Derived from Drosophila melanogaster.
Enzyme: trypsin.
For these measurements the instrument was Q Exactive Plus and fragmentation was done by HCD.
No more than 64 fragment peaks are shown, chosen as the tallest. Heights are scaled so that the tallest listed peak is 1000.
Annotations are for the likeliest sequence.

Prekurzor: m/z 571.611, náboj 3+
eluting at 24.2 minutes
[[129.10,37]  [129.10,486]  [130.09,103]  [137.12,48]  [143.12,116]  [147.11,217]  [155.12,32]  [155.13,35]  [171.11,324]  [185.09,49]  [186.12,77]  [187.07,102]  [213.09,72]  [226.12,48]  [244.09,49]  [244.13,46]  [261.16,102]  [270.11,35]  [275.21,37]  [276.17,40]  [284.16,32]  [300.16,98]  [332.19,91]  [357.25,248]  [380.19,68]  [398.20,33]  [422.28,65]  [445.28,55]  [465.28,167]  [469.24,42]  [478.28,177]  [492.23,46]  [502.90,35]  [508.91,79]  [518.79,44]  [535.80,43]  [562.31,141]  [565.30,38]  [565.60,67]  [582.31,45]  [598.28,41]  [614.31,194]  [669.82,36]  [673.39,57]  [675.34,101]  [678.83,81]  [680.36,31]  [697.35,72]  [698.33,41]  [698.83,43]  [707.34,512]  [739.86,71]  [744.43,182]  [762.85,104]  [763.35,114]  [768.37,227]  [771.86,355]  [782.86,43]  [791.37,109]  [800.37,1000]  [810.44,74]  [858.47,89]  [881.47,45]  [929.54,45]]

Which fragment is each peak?
y1 (147.11); y2 (275.21); y3 (422.28); y5 (680.36); y10++ (614.31); y11++ (678.83); y12++ (707.34); y13++ (771.86); y14++ (800.37); b2 (171.11); b3 (300.16); y1-H2O (129.10); y1-NH3 (130.09); y10-CH4SO++ (582.31); y11-H2O++ (669.82); y12-CH4SO++ (675.34); y12-H2O++ (698.33); y13-CH4SO++ (739.86); y13-H2O++ (762.85); y13-NH3++ (763.35); y14-CH4SO++ (768.37); y14-H2O++ (791.37); a2 (143.12); parent-H2O+++ (565.60); internal GE (187.07); internal GEG (244.09); internal FK (276.17); y12-H2O++ M+1 (698.83)

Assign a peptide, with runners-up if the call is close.
LGEGEGNM[Oxidation]TKEEFKK
Posterior probability: 99%